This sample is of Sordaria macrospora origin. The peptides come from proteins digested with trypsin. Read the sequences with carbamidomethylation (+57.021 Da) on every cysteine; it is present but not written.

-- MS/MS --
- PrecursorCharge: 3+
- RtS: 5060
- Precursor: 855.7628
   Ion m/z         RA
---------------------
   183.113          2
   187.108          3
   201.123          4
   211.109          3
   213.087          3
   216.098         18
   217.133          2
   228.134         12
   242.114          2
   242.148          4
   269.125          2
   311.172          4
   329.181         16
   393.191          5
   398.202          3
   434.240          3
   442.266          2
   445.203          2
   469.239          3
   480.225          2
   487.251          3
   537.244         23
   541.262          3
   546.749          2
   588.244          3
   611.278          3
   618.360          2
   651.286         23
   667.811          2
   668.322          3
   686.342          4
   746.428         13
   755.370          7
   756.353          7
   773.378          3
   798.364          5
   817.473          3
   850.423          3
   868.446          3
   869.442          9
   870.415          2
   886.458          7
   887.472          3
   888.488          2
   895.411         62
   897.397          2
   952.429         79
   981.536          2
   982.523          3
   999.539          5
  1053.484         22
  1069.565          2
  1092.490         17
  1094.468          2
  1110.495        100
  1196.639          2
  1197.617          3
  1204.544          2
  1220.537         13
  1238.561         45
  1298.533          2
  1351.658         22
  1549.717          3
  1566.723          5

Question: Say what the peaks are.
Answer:
393.191 → y3 +SMR
480.225 → y4 +S
537.244 → y5 +G
269.125 → y5^2+
651.286 → y6 +N
798.364 → y7 +F
895.411 → y8 +P
952.429 → y9 +G
1053.484 → y10 +T
1110.495 → y11 +G
1238.561 → y12 +Q
1351.658 → y13 +L
1566.723 → y15 +SQ
228.134 → b2 +LN
329.181 → b3 +T
487.251 → b5 +SA
686.342 → b7 +AQ
773.378 → b8 +S
886.458 → b9 +L
999.539 → b10 +L
1092.490 → y11-H2O
546.749 → y11-H2O^2+
1220.537 → y12-H2O
611.278 → y12-NH3^2+
667.811 → y13-NH3^2+
1549.717 → y15-NH3
211.109 → b2-NH3
311.172 → b3-H2O
398.202 → b4-H2O
469.239 → b5-H2O
541.262 → b6-NH3
755.370 → b8-H2O
756.353 → b8-NH3
868.446 → b9-H2O
869.442 → b9-NH3
981.536 → b10-H2O
982.523 → b10-NH3
1069.565 → b11-NH3
1196.639 → b12-H2O
1197.617 → b12-NH3
183.113 → int. SL-H2O
201.123 → int. SL
216.098 → int. NT
242.148 → int. QL
442.266 → int. QSLL

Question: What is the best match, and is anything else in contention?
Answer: LNTSAAQSLLSQLQGTGPFNGSSMR
Match probability: 99%

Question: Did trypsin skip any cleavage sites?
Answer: There are none.